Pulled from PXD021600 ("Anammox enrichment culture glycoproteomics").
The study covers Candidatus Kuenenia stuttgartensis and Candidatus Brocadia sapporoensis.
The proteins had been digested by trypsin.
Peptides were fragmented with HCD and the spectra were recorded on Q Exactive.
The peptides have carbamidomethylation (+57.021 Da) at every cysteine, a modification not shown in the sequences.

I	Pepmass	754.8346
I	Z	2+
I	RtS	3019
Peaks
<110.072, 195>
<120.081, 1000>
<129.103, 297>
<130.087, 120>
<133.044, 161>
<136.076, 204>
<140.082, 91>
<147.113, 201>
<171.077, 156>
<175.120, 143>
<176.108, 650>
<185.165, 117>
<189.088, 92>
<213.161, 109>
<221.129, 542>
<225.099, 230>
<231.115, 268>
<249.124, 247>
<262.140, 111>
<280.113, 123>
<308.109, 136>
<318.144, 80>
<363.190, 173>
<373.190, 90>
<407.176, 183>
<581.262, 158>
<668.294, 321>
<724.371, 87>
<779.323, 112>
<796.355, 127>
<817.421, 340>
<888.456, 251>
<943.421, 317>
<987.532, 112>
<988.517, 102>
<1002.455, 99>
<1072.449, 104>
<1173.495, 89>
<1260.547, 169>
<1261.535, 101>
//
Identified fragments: 147.113 (y1 +K), 262.140 (y2 +D), 363.190 (y3 +T), 581.262 (y5 +SM), 668.294 (y6 +S), 796.355 (y7 +Q), 943.421 (y8 +F), 1260.547 (y11 +STE), 249.124 (b2 +FT), 129.103 (y1-H2O), 130.087 (y1-NH3), 779.323 (y7-NH3), 231.115 (b2-H2O), 318.144 (b3-H2O), 221.129 (a2), 171.077 (int. TS-H2O), 189.088 (int. TS), 120.081 (Imm-F)
Leading candidate: FTSTEFQSSMTDK
How sure: confident, 99%
PTMs: none | Calculated monoisotopic mass: 1507.6501 Da | Error: +3.0 ppm | Backbone bonds with an ion: 8 of 12 | Protein: Class I small soluble cyt c (naxS, Q1Q7P3) | Protein positions: 76-88 | Species: Kuenenia stuttgartiensis | Neutral mass: 1507.655 Da | Specificity: one end was not made by the enzyme | Order taken from the database: F1-T2, S3-E5, S9-M10